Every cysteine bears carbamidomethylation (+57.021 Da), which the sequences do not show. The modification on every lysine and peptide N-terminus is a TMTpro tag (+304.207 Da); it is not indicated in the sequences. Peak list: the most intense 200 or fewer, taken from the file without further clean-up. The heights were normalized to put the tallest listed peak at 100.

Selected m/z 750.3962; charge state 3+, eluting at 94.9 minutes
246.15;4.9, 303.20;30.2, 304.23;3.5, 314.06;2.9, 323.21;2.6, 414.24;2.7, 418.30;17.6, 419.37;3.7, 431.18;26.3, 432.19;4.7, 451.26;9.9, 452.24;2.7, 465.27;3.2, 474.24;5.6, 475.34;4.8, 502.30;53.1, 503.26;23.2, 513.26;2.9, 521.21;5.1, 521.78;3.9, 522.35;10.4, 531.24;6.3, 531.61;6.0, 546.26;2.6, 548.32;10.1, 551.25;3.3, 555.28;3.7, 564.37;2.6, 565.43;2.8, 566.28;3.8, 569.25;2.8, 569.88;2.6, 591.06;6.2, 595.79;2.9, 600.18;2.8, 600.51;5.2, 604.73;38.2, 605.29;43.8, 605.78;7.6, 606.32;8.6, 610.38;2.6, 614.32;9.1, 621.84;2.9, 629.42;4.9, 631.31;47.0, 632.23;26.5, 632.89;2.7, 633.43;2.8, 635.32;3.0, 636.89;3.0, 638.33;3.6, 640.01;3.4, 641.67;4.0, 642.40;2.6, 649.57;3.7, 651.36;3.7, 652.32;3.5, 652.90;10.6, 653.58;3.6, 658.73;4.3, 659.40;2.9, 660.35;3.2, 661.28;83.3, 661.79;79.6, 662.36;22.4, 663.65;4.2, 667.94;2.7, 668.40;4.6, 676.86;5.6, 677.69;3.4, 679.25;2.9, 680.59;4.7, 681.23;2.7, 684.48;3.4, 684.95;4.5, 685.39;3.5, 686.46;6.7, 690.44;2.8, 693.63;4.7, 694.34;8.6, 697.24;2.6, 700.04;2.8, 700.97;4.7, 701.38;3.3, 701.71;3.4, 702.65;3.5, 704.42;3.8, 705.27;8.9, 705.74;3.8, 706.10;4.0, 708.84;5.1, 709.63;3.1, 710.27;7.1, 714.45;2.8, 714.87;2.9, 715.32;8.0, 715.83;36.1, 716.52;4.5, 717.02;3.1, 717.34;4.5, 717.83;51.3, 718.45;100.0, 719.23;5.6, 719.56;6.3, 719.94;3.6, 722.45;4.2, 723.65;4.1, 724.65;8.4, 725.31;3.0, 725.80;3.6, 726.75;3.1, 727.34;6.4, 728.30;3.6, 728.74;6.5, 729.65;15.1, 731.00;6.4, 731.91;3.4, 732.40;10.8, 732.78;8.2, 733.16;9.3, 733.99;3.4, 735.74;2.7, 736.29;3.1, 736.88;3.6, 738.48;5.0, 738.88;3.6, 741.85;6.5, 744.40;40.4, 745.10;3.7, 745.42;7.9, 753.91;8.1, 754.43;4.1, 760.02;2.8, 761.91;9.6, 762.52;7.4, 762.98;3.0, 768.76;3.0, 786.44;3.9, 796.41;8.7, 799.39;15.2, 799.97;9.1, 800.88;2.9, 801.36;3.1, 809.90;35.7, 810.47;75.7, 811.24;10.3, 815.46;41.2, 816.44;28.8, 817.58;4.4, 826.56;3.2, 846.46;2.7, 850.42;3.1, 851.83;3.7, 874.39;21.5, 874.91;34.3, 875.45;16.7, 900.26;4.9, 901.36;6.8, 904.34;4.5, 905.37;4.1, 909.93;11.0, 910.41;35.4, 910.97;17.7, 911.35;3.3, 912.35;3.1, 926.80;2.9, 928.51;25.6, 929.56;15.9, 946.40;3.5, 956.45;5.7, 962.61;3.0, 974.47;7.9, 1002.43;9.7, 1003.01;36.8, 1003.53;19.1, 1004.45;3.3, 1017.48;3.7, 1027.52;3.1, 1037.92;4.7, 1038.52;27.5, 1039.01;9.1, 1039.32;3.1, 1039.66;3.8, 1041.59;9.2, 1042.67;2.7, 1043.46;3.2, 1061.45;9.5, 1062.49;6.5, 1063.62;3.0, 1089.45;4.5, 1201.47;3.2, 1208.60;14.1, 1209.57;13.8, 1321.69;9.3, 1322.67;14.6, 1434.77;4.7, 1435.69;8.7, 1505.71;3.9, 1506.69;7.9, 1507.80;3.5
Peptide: IGPSDGDDFLLAIEAQGAR [almost certain]
PTMs: only the fixed ones
Precursor mass error: +0.3 ppm
Matched intensity: 37%
From protein: Transposase (putative) YhgA-like domain-containing protein (KY5_3642c, A0A291QA41)
Order taken from the database: G2-S4, D5-D7
Ions assigned: 661.28 b10++, 502.30 y5, 717.83 b11++, 631.31 y6, 605.29 b9++, 815.46 y8, 744.40 y7, 1003.01 b17++, 809.90 b13++, 910.41 b15++, 874.91 b14++, 303.20 y3, 1038.52 b18++, 431.18 y4, 928.51 y9 or b7-H2O, 503.26 y5 M+1, 418.30 b1, 1208.60 b9, 1061.45 b8, 1321.69 b10, 1041.59 y10, 614.32 y6-NH3, 1062.49 b8 M+1, 246.15 y2, 1434.77 b11, 432.19 y4 M+1, 1505.71 b12, 419.37 b1 M+1, 946.40 b7, 659.40 b4, 1042.67 y10 M+1

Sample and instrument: Organism: Streptomyces formicae. Sample details: material: whole-cell biomass; medium: SFM agar; time: 5 days growth. Proteins were subjected to digestion with trypsin. Acquired on Orbitrap Eclipse with CID. Low-resolution MS/MS; allow 0.5 m/z on fragment masses.